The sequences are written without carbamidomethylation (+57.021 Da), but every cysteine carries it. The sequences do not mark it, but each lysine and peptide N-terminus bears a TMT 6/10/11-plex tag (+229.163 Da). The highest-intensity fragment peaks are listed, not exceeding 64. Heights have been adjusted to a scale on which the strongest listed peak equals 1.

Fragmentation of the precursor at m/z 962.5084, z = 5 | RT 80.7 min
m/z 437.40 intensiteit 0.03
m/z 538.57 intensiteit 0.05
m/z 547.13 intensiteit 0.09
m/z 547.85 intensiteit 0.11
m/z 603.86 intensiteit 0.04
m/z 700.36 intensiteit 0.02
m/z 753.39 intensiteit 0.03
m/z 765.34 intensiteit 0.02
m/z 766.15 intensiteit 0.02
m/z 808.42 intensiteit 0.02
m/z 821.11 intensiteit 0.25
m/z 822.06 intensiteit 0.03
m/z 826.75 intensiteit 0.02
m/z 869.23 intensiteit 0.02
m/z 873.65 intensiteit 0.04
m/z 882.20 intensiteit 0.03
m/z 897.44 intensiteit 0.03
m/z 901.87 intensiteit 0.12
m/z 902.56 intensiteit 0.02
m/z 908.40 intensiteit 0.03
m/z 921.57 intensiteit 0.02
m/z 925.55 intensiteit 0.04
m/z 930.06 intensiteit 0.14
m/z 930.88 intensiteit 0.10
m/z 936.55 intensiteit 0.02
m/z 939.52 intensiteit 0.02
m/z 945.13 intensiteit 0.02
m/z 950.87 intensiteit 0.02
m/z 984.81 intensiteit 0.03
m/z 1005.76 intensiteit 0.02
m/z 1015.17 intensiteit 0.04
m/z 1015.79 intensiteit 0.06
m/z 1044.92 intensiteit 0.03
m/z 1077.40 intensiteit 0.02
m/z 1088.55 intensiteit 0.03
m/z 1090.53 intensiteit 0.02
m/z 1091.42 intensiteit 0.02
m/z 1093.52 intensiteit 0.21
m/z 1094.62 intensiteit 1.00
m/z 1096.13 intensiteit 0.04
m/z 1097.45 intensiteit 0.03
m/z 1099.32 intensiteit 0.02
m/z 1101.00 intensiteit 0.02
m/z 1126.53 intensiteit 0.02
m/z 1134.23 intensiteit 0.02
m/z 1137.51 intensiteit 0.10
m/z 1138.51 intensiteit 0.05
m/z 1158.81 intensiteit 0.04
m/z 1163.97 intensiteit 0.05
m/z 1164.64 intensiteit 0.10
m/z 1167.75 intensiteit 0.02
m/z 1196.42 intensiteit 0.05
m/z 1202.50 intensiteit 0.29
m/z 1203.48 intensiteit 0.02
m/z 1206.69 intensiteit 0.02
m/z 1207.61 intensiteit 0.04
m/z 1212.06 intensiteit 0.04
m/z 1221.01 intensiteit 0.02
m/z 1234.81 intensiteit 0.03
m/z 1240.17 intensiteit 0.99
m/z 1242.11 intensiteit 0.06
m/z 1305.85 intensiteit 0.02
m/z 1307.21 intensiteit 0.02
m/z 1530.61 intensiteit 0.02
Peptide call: VPGINPSFVFLQLYHSPFFGDESNKPILLPNESQSFER
Conf.: very likely
Alternative assignments: -
Modified residues: only the fixed ones
Bond coverage: 6 of 37
From protein: Tuberin (TSC2, P49815)
Residues: 1492-1529
Species: Homo sapiens
Observed mass: 4807.506 Da
Residues the ladder does not order: V1-Q12, L13-S16, P17-F18, F19-L28, P30-E32, S33-R38
Fragment assignments: [(753.39, "y6"), (1093.52, "y9"), (547.13, "y9^2"), (1206.69, "y10"), (603.86, "y10^2"), (1094.62, "y26^3"), (1015.17, "b16^2"), (1137.51, "b18^2"), (1202.50, "b19-NH3^2")]

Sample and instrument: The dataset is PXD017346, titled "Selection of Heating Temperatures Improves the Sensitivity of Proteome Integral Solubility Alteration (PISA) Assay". Biological source: Homo sapiens. Experimental condition: material: cell line lysate. The peptides result from digestion with trypsin. Precursors were fragmented using CID; instrument: Orbitrap Fusion. The fragment scans are low resolution (about ±0.5 m/z).